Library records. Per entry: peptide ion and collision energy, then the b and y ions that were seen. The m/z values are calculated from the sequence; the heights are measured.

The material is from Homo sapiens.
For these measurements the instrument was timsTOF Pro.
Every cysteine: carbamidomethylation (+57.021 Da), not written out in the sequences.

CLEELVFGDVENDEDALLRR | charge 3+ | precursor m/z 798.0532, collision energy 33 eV
[751.366,1000] [y13 2+]  [532.207,713] [b4]  [874.434,595] [y15 2+]  [824.900,497] [y14 2+]  [995.497,454] [y17 2+]  [891.428,406] [b7]
[1109.520,368] [b19 2+]  [665.341,357] [y11 2+]  [645.291,341] [b5]  [403.165,335] [b3]  [744.360,308] [b6]  [1060.019,303] [y18 2+]
[1501.724,265] [y13]  [872.495,238] [y7]  [436.751,189] [y7 2+]

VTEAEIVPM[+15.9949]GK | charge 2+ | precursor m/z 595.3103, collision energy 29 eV
[448.222,1000] [y4]  [401.203,837] [b4]  [530.246,801] [b5]  [547.291,783] [y5]  [860.455,735] [y8]  [742.398,645] [b7]
[660.375,572] [y6]  [1090.545,488] [y10]  [989.497,398] [y9]  [789.417,392] [y7]  [351.170,374] [y3]  [330.166,199] [b3]
[643.330,139] [b6]

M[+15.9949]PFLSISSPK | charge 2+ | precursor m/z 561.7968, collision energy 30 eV
[331.198,1000] [y3]  [731.430,833] [y7]  [392.164,736] [b3]  [531.314,667] [y5]  [618.346,598] [y6]  [505.248,569] [b4]
[878.498,529] [y8]  [975.551,517] [y9]  [245.095,425] [b2]  [418.230,276] [y4]

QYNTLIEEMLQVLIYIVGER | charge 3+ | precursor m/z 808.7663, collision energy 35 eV
[1122.514,1000] [b9]  [361.183,928] [y3]  [507.220,842] [b4]  [962.567,799] [y8]  [1189.694,792] [y10]  [573.336,719] [y5]
[460.251,691] [y4]  [1061.635,475] [y9]  [849.483,453] [y7]  [736.399,446] [y6]  [304.162,425] [y2]  [733.388,295] [b6]
[862.430,216] [b7]

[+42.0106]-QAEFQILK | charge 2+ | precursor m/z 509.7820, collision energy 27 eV
[777.451,1000] [y6]  [260.197,962] [y2]  [373.281,759] [y3]  [759.367,617] [b6]  [646.283,609] [b5]  [518.225,256] [b4]
[872.451,68] [b7]

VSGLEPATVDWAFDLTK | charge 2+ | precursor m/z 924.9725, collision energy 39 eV
[623.340,1000] [y5]  [583.309,895] [b6]  [357.213,842] [b4]  [694.377,726] [y6]  [755.393,726] [b8]  [969.489,726] [b10]
[361.245,663] [y3]  [486.256,642] [b5]  [995.483,589] [y8]  [1094.552,589] [y9]  [1195.599,474] [y10]  [880.456,411] [y7]
[654.346,368] [b7]  [1363.689,295] [y12]  [854.462,189] [b9]

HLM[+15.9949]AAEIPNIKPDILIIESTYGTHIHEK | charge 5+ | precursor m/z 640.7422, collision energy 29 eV
[543.272,1000] [y9 2+]  [707.852,876] [y12 2+]  [669.302,726] [b6]  [764.394,712] [y13 2+]  [780.416,680] [b14 2+]  [782.387,660] [b7]
[469.223,595] [b4]  [586.788,588] [y10 2+]  [764.405,588] [y6]  [1106.566,562] [b10]  [1172.569,556] [y10]  [893.500,549] [b16 2+]
[820.936,529] [y14 2+]  [836.958,503] [b15 2+]  [651.310,490] [y11 2+]  [276.155,477] [y2]  [540.260,471] [b5]  [984.490,464] [y8]
[666.361,425] [b12 2+]  [663.357,405] [y5]  [723.874,340] [b13 2+]  [821.426,333] [y7]  [1234.661,327] [b11]  [526.298,307] [y4]
[1085.537,255] [y9]  [1301.612,124] [y11]